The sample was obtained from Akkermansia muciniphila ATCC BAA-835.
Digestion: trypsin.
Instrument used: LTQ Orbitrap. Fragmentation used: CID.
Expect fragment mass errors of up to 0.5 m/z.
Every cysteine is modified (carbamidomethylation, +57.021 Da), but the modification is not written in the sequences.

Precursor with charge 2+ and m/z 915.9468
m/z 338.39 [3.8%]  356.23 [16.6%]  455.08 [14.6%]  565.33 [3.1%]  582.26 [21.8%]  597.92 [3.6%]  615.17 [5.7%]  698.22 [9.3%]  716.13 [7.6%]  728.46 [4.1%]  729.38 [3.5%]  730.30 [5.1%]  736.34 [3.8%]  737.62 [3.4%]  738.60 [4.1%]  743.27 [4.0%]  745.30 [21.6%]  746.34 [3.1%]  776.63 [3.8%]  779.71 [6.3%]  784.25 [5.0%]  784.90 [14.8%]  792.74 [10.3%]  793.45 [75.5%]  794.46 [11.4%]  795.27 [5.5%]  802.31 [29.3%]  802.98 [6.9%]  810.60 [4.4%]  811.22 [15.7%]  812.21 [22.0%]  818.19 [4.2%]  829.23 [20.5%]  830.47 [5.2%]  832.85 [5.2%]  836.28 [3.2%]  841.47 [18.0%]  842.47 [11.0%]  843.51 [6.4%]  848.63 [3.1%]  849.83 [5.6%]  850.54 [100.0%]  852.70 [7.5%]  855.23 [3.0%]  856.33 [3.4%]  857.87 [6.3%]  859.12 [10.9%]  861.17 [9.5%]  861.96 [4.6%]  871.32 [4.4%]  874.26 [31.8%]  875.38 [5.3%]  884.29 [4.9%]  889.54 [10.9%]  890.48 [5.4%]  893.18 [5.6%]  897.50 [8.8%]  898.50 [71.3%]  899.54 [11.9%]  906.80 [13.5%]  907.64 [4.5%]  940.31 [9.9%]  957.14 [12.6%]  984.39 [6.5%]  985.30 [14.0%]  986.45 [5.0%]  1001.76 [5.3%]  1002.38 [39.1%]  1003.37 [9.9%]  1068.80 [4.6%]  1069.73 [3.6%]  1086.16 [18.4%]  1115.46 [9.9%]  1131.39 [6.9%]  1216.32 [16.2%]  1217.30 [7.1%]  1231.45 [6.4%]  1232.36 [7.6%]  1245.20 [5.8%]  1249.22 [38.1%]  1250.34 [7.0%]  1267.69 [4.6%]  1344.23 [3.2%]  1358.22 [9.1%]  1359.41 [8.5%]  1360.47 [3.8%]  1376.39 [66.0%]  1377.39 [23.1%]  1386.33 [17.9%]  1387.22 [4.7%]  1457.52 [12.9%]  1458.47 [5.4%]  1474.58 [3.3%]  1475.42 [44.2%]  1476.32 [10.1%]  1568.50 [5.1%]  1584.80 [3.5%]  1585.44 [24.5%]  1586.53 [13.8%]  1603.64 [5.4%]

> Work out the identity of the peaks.
582.26 y5, 745.30 y6, 874.26 y7, 1002.38 y8, 1115.46 y9, 1216.32 y10, 1376.39 y11, 1475.42 y12, 1603.64 y13, 802.31 y13 2+, 859.12 y14 2+, 455.08 b4, 615.17 b5, 716.13 b6, 829.23 b7, 957.14 b8, 1086.16 b9, 1249.22 b10, 1386.33 b11, 1457.52 b12, 1585.44 b13, 850.54 b14 2+, 856.33 y7-H2O, 984.39 y8-H2O, 985.30 y8-NH3, 597.92 b5-NH3, 698.22 b6-H2O, 811.22 b7-H2O, 812.21 b7-NH3, 940.31 b8-NH3, 1231.45 b10-H2O, 1232.36 b10-NH3, 1568.50 b13-NH3, 793.45 b13 2+ or y13-H2O 2+, 906.80 prec-H2O 2+, 746.34 y6 iso1, 875.38 y7 iso1, 986.45 y8-NH3 iso1, 1003.37 y8 iso1, 1217.30 y10 iso1, 1250.34 b10 iso1, 1377.39 y11 iso1, 1387.22 b11 iso1, 1476.32 y12 iso1, 1586.53 b13 iso1

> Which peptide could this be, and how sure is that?
NLQVCTIQEYHAQNL
Conf.: 99%